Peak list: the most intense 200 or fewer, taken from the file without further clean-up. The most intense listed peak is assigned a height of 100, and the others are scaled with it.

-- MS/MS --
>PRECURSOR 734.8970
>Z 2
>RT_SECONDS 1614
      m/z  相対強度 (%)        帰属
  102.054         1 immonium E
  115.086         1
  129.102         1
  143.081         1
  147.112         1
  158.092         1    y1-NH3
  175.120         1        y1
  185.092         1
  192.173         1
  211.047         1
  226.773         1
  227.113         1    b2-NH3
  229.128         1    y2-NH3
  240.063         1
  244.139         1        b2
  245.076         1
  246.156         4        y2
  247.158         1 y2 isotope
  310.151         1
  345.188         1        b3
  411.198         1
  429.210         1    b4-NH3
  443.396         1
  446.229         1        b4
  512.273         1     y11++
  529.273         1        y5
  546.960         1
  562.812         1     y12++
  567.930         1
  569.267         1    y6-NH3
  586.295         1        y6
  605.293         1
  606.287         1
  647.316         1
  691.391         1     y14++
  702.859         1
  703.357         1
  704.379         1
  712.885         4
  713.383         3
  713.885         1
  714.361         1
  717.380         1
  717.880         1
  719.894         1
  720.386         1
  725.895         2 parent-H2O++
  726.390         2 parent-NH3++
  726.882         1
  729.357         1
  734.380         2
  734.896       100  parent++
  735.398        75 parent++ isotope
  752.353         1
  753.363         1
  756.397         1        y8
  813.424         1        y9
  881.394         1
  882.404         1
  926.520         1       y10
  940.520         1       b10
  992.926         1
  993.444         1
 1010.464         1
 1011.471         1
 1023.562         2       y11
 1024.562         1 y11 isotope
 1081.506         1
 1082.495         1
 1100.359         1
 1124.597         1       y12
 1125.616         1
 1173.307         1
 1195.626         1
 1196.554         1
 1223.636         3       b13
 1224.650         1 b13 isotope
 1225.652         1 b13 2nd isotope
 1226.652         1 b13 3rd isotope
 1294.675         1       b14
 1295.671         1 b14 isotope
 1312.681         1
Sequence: SRTTPLGGLGPGEAR - 0.99
Modifications: none
Molecular formula: C61H105N21O21
Theoretical neutral mass: 1467.7794 Da
Intensity explained: 89%
Backbone bonds with an ion: 11 of 14
Residues the ladder does not order: G8-L9, P11-E13

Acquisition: Sample conditions: run type: standard. Precursors were fragmented using HCD. The peptides are synthetic standards.